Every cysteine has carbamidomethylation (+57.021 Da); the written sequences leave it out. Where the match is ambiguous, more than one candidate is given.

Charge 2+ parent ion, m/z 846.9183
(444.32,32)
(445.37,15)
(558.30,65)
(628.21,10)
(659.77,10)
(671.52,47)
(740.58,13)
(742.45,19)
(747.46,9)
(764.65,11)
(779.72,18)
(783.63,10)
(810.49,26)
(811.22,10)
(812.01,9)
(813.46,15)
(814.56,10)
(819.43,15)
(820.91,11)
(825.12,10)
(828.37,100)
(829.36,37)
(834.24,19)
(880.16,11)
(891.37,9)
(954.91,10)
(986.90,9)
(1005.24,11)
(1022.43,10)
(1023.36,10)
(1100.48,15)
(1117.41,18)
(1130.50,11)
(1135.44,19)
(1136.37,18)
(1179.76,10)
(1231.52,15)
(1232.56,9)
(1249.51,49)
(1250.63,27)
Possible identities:
* ADTSSTTTDAAINPSIK (confidence 99%)
Molecular formula: C69H117N19O30; Precursor error: +0.4 ppm; Share of listed intensity explained: 46%; Bonds covered: 7 of 16; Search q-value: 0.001
Marked peaks:
(444.32,32) y4+
(445.37,15) ?
(558.30,65) y5+
(628.21,10) ?
(659.77,10) y13++
(671.52,47) y6+
(740.58,13) ?
(742.45,19) y7+
(747.46,9) ?
(764.65,11) ?
(779.72,18) ?
(783.63,10) ?
(810.49,26) ?
(811.22,10) ?
(812.01,9) ?
(813.46,15) y8+
(814.56,10) y8+ 13C
(819.43,15) ?
(820.91,11) ?
(825.12,10) ?
(828.37,100) ?
(829.36,37) ?
(834.24,19) ?
(880.16,11) b9+
(891.37,9) ?
(954.91,10) ?
(986.90,9) ?
(1005.24,11) ?
(1022.43,10) b11+
(1023.36,10) ?
(1100.48,15) ?
(1117.41,18) b12-H2O+
(1130.50,11) y11+
(1135.44,19) b12+
(1136.37,18) ?
(1179.76,10) ?
(1231.52,15) y12+ or b13-H2O+
(1232.56,9) ?
(1249.51,49) b13+
(1250.63,27) b13+ 13C

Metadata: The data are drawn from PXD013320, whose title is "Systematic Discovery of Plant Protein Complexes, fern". Derived from Ceratopteris richardii. Sample conditions: run type: fraction series; material: frond extract; extract: native extract, size exclusion chromatography. Proteins were subjected to digestion with trypsin. The measurements were made on Orbitrap Fusion. Low-resolution MS/MS; allow 0.5 m/z on fragment masses.